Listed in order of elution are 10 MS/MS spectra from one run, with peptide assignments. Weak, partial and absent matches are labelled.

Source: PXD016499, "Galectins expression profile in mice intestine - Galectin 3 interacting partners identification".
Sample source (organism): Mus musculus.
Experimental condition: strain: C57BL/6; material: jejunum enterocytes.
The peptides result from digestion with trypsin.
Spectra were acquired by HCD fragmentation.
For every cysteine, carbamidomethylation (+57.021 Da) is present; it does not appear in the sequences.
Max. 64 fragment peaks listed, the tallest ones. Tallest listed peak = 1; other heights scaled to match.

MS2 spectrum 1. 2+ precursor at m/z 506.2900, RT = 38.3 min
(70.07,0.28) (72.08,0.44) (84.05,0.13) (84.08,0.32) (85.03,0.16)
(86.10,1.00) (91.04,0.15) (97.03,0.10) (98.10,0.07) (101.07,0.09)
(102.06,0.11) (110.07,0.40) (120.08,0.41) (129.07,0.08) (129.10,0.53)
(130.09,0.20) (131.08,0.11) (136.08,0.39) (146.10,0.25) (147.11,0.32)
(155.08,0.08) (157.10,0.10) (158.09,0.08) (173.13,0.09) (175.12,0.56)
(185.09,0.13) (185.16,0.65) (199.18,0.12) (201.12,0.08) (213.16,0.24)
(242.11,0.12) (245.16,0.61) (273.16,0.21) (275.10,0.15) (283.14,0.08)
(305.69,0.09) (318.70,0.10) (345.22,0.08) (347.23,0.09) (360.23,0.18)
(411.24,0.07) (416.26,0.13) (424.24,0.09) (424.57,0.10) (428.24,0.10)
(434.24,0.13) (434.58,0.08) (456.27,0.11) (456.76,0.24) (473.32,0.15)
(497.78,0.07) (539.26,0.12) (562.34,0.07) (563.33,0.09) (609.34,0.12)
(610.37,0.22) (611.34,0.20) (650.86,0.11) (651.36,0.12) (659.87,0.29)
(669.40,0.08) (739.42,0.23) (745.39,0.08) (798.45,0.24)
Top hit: [Delta:H(2)C(2)]-VFEHIGKR (confidence 65%)
What each peak is: immonium V = 72.08, immonium E-18 = 84.05, immonium K-17 = 84.08, immonium L/I = 86.10, a1 = 98.10, immonium E = 102.06, immonium H = 110.07, immonium F = 120.08, y1-17 = 158.09, y1 = 175.12, a2 = 245.16, b2 = 273.16, y5^2+ = 305.69, y3 = 360.23, y4 = 473.32, b4 = 539.26, y5 = 610.37, y6 = 739.42

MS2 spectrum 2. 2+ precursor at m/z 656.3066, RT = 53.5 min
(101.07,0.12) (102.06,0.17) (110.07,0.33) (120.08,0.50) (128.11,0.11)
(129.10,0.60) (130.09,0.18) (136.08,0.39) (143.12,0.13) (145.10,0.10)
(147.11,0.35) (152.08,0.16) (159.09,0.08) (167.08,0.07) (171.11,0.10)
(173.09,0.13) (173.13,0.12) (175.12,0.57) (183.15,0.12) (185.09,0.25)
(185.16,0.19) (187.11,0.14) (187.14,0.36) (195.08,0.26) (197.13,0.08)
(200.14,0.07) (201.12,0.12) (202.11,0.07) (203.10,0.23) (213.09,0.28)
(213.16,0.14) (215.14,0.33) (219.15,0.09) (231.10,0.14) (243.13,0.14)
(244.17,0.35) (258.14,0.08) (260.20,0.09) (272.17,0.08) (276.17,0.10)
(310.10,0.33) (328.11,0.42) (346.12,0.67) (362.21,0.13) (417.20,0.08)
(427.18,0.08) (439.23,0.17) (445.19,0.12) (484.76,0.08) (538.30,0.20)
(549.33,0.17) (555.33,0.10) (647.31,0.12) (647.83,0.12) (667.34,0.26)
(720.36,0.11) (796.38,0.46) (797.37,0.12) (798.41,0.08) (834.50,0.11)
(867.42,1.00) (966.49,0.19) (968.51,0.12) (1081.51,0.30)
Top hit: [Acetyl]-STDVAEEVYTR (confidence 80%)
What each peak is: a1 = 102.06, immonium Y = 136.08, VA-28 internal = 143.12, VA internal = 171.11, y1 = 175.12, a2 = 203.10, b2-18 = 213.09, b2 = 231.10, y2 = 276.17, b3-18 = 328.11, b3 = 346.12, a4 = 417.20, b4-18 = 427.18, y3 = 439.23, b4 = 445.19, y4 = 538.30, y5 = 667.34, y6 = 796.38, y7 = 867.42, y8 = 966.49, y9 = 1081.51

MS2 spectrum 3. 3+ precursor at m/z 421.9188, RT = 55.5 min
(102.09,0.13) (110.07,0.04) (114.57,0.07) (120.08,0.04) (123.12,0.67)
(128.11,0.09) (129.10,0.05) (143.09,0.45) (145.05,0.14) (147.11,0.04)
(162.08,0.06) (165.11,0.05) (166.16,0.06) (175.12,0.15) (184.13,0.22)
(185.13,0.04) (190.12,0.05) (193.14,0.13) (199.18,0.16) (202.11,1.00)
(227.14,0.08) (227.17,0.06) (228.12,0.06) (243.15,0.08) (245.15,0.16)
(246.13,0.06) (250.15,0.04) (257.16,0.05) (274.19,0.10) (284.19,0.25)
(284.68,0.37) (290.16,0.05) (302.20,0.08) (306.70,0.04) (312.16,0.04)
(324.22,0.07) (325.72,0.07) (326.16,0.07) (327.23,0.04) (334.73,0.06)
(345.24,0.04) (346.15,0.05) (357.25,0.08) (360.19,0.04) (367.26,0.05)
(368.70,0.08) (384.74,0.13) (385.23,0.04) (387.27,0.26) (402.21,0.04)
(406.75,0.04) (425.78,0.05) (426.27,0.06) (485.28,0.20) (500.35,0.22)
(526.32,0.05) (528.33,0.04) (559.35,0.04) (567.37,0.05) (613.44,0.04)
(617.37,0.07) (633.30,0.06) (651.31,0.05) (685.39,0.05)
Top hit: [Acetyl]-HKDIDILIVR (confidence 85%)
Elemental formula: C57H98N16O16 | Stretches of unproven order: H1-D5
What each peak is: immonium H = 110.07, y1 = 175.12, y2-17 = 257.16, y2 = 274.19, b2-18 = 290.16, b5^2+ = 326.16, y3 = 387.27, y4 = 500.35, y5 = 613.44, b5-18 = 633.30, b5 = 651.31

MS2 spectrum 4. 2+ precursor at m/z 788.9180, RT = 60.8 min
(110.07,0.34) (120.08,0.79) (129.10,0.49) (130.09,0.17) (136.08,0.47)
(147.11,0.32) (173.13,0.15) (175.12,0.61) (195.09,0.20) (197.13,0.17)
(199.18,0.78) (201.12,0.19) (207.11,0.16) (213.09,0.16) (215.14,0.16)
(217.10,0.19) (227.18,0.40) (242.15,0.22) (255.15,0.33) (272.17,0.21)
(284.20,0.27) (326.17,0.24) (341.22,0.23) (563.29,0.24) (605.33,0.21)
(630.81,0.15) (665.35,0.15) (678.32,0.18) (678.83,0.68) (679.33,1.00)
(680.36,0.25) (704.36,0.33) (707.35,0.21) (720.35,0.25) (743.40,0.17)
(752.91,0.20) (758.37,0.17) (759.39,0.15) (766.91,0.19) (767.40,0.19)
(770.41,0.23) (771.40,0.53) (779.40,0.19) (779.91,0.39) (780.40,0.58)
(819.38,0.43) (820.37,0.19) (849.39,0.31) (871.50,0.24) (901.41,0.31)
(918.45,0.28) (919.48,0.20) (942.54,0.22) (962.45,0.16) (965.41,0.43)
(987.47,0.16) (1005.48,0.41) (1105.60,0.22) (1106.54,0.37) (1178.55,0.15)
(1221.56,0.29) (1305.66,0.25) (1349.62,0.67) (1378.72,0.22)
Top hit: [Acetyl]-RCLYASVLTAQPR (confidence 75%)
What each peak is: immonium Y = 136.08, y1 = 175.12, y2-17 = 255.15, y2 = 272.17, precursor-18^2+ = 779.91, precursor-17^2+ = 780.40, y8 = 871.50, y9 = 942.54, y10 = 1105.60, b11 = 1305.66, y12 = 1378.72

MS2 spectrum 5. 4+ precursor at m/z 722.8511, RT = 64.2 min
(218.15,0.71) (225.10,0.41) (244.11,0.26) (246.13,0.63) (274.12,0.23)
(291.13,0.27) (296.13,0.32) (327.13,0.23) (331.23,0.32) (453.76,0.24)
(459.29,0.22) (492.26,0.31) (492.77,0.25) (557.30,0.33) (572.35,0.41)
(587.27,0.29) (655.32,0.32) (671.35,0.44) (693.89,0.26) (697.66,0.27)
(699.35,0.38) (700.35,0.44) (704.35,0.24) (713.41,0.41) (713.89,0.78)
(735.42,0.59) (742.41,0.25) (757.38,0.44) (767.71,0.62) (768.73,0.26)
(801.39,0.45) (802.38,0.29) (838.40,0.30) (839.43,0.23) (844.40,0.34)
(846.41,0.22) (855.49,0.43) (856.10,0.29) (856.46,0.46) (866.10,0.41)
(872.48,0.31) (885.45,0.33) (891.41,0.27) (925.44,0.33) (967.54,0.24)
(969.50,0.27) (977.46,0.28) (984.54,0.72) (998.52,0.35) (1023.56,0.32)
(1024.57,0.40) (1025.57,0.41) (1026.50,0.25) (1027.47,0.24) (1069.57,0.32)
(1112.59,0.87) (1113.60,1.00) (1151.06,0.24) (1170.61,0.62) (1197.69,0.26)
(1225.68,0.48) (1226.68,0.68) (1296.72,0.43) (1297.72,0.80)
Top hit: LGWETPLHFDHSTYTETHYGQVLR at M+1 (confidence 90%)
Elemental formula: C132H187N35O39 | Stretches of unproven order: G2-W3, P6-L7, F9-D10, H11-T17, G20-R24
What each peak is: y5 = 572.35, y17^3+ = 697.66, y6 = 735.42, y19^3+ = 767.71, y20^3+ = 801.39, y21^3+ = 844.40, y14^2+ = 846.41, y7 = 872.48, y23^3+ = 925.44, y16^2+ = 977.46, y19^2+ = 1151.06

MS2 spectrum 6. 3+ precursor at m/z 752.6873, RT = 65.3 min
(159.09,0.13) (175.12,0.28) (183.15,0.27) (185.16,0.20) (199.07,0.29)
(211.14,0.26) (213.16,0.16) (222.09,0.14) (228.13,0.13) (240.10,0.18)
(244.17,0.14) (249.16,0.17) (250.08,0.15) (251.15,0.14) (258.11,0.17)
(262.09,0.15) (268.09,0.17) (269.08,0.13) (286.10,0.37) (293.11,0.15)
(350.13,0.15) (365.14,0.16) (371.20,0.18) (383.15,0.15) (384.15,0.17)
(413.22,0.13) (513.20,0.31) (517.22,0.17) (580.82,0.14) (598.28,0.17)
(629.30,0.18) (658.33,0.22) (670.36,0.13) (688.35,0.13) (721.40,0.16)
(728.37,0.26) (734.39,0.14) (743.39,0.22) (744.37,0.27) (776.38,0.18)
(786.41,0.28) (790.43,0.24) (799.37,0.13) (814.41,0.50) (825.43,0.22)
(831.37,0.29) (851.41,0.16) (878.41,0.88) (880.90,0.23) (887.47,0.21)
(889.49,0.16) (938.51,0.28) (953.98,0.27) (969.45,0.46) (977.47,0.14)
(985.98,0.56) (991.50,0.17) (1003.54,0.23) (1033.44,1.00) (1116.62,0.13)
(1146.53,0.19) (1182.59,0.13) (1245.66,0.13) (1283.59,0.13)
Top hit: [Acetyl]-ENPLVNYTHLPTAM[Oxidation]MDHSK (confidence 20%) / [Acetyl]-ENPLVNYTHLPTAMM[Oxidation]DHSK (confidence 15%)
What each peak is for the leading candidate: a2 = 258.11, b2-18 = 268.09, b2-17 = 269.08, b2 = 286.10, b3-18 = 365.14, y3 = 371.20, b3 = 383.15, y9^2+ = 517.22, y14^2+ = 831.37, y15^2+ = 880.90, y9-64 = 969.45, y17-17^2+ = 977.47, y17^2+ = 985.98, y9 = 1033.44, y10 = 1146.53, y11 = 1283.59

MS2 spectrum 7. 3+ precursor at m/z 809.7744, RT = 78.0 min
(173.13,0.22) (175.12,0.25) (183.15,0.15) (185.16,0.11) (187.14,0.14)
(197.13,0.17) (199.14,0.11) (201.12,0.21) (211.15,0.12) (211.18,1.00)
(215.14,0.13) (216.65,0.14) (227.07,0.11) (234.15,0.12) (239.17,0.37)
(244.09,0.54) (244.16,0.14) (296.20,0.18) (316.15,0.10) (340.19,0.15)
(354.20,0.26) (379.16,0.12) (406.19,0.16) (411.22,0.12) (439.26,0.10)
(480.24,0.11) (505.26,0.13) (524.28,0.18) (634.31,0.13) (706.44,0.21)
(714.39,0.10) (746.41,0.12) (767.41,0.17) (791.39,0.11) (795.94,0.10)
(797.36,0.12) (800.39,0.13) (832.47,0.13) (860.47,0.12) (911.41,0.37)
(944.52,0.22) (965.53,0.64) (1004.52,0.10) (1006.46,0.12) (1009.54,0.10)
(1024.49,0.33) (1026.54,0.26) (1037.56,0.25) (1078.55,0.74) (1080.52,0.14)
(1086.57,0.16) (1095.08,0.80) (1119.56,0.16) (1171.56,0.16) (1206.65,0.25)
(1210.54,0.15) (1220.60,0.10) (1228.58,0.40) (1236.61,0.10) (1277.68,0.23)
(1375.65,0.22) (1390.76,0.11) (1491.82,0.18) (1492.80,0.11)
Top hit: [Delta:H(2)C(2)]-VLDGSPIEVTLAKPVDKDSYVR (confidence 75%)
What each peak is: VT-28 internal = 173.13, y1 = 175.12, TL-28 internal = 187.14, PV internal = 197.13, VT internal = 201.12, a2 = 211.18, TL internal = 215.14, b2 = 239.17, PIE internal = 340.19, b3 = 354.20, b4 = 411.22, PIEV internal = 439.26, b5-18 = 480.24, y4 = 524.28, y13^2+ = 746.41, y6 = 767.41, y14^2+ = 795.94, y15^2+ = 860.47, y17^2+ = 965.53, b10 = 1037.56, y9 = 1078.55, y20-17^2+ = 1086.57, y20^2+ = 1095.08, y10 = 1206.65, y11 = 1277.68, y12 = 1390.76, y13 = 1491.82

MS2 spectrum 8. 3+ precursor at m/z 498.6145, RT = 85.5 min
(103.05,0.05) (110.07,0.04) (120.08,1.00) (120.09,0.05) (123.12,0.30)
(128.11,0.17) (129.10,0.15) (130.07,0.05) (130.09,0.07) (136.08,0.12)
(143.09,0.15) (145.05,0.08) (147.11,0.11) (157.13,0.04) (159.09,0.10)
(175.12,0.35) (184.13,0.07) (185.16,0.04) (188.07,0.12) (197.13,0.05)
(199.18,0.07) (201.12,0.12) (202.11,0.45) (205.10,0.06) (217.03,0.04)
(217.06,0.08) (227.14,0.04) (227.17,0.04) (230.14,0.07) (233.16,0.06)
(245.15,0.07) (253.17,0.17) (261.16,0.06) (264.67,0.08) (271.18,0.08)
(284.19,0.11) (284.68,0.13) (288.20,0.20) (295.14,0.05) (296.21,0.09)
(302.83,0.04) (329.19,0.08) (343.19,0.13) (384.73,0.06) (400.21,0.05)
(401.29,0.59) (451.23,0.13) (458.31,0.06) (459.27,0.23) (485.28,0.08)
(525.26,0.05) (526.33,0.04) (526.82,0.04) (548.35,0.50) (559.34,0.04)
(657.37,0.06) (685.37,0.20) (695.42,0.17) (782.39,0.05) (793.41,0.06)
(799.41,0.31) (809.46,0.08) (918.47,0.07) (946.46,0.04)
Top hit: [Delta:H(2)C(2)]-IRYPENFFLLR (confidence 75%)
What each peak is: immonium F = 120.08, immonium Y = 136.08, y1 = 175.12, LL-28 internal = 199.18, LL internal = 227.17, b3^2+ = 230.14, FL-28 internal = 233.16, FL internal = 261.16, y2-17 = 271.18, y2 = 288.20, FF internal = 295.14, b2 = 296.21, b5^2+ = 343.19, b6^2+ = 400.21, y3 = 401.29, b3 = 459.27, y4 = 548.35, a5 = 657.37, b5 = 685.37, y5 = 695.42, b6-17 = 782.39, b6 = 799.41

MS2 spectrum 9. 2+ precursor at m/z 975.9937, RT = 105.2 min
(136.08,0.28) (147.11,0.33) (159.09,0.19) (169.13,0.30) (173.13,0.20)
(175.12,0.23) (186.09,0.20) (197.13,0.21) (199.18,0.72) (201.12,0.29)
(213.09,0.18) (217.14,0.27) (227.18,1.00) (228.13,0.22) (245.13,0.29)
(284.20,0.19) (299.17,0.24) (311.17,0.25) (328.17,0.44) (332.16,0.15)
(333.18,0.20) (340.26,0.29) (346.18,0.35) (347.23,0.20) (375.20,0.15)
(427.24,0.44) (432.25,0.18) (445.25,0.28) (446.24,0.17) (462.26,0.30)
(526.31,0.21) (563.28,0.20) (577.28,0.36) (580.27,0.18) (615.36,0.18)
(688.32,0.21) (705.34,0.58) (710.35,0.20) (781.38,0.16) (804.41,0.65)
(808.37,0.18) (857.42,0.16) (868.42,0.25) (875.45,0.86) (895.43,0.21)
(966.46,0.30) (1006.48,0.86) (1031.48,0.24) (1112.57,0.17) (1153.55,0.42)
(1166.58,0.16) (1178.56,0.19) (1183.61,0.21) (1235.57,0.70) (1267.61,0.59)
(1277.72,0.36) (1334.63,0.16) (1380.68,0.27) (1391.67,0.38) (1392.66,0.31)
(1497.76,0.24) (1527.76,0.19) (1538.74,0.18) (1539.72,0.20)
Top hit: IIGQFGVGFYSAFMVADK at M+1 (confidence 98%)
Elemental formula: C93H136N20O24S | Stretches of unproven order: A16-D17
What each peak is: immonium Y = 136.08, y1 = 147.11, a2 = 199.18, b2 = 227.18, b3 = 284.20, IGQ internal = 299.17, y3 = 333.18, y4 = 432.25, y5 = 563.28, y6 = 710.35, y7 = 781.38, y8 = 868.42, y9 = 1031.48, y10 = 1178.56, y11 = 1235.57, y12 = 1334.63, y13 = 1391.67, y14 = 1538.74

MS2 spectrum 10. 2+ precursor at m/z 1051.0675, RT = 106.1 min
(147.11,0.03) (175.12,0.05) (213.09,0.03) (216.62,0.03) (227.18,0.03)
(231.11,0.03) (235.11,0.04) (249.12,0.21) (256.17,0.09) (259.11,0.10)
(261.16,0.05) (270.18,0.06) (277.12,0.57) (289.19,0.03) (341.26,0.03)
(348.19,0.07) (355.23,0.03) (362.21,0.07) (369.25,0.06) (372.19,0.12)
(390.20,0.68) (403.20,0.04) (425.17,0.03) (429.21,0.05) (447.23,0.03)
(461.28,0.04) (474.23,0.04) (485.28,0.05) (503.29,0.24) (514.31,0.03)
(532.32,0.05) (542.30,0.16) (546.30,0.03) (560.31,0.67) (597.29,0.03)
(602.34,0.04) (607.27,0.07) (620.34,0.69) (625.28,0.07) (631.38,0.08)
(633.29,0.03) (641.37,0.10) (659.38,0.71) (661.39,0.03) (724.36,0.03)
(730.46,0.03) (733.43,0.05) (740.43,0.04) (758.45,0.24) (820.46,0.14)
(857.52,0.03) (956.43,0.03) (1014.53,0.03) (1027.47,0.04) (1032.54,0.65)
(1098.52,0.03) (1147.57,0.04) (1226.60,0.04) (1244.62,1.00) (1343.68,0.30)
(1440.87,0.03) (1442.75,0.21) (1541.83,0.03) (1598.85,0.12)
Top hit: [Acetyl]-SFLIGVVVPDPDSLPSFAAK (confidence 85%)
Elemental formula: C99H153N21O29 | Stretches of unproven order: S1-F2, P11-D12, P15-F17
What each peak is: y1 = 147.11, PD internal = 213.09, LI internal = 227.18, SF internal = 235.11, a2 = 249.12, GVV internal = 256.17, b2-18 = 259.11, IGV internal = 270.18, b2 = 277.12, y3 = 289.19, GVVV internal = 355.23, a3 = 362.21, IGVV internal = 369.25, b3-18 = 372.19, b3 = 390.20, PSFA internal = 403.20, PDPD internal = 425.17, PSFAA internal = 474.23, b4-18 = 485.28, b4 = 503.29, b5-18 = 542.30, b5 = 560.31, PDSLPS internal = 597.29, y6-18 = 602.34, y6 = 620.34, PDPDSL internal = 625.28, a6 = 631.38, b6-18 = 641.37, b6 = 659.38, y7 = 733.43, b7-18 = 740.43, b7 = 758.45, y8 = 820.46, b8 = 857.52, y10-18 = 1014.53, y10 = 1032.54, y11 = 1147.57, y12-18 = 1226.60, y12 = 1244.62, y13 = 1343.68, y14 = 1442.75, y15 = 1541.83, y16 = 1598.85